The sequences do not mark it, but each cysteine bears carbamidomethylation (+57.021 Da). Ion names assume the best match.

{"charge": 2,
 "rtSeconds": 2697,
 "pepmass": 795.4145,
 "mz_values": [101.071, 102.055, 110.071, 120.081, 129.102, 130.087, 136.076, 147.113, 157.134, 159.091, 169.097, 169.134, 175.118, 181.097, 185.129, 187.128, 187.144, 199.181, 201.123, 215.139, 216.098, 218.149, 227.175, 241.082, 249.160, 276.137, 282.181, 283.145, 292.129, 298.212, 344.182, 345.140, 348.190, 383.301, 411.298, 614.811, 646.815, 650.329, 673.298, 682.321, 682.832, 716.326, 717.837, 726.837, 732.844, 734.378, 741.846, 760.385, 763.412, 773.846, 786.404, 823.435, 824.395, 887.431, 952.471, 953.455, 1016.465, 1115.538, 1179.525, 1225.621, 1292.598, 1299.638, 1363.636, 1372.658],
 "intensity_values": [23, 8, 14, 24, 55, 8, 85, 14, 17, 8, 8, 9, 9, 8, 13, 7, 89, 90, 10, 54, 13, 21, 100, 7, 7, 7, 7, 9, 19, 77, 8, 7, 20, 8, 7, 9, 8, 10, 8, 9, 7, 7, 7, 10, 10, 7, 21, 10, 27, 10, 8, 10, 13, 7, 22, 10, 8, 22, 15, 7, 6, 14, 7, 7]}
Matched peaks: nothing assigned
Peptide call: no reliable match

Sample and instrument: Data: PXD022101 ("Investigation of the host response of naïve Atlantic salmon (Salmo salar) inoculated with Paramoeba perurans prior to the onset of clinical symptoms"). organism=Salmo salar. Proteins were cut into peptides with trypsin. These are HCD spectra acquired on Q Exactive.